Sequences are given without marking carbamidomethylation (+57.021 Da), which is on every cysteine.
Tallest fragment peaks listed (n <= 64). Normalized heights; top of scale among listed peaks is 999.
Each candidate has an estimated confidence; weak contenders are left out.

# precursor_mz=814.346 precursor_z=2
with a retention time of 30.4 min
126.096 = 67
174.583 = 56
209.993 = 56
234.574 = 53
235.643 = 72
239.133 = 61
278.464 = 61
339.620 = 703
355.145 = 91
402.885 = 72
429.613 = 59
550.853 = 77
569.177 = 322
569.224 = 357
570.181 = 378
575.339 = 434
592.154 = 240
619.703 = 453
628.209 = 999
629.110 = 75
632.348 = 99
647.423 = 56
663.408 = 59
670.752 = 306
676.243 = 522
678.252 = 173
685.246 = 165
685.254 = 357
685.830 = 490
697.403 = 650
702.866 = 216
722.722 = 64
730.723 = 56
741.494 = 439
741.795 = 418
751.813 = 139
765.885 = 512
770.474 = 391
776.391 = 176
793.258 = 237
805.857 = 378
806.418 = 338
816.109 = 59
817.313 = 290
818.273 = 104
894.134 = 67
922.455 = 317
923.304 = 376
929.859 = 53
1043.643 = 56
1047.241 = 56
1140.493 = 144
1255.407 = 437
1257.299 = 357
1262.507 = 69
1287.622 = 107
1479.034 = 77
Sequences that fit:
1. PY[Phospho]NNHSEMSDLLK	0.99
Modified residues: phosphorylation on Y2
Chemical formula: C66H103N18O26PS
Matched intensity: 22%
Taxon: Homo sapiens
Observed mass: 1626.677 Da
Residues whose order the peaks leave open: P1-N4, S6-M8, S9-D10, L11-K13
Interpreted peaks: 569.177 is b4 | 575.339 is y5 | 628.209 is b10^2+ | 676.243 is b11-NH3^2+ | 922.455 is y8 | 1255.407 is b10

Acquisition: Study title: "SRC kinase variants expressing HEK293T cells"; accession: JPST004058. Taxonomy: Homo sapiens. Sample conditions: strain: HEK293T; material: cell lysate; extract: TiO2 phosphopeptide enrichment. Proteins were cut into peptides with trypsin.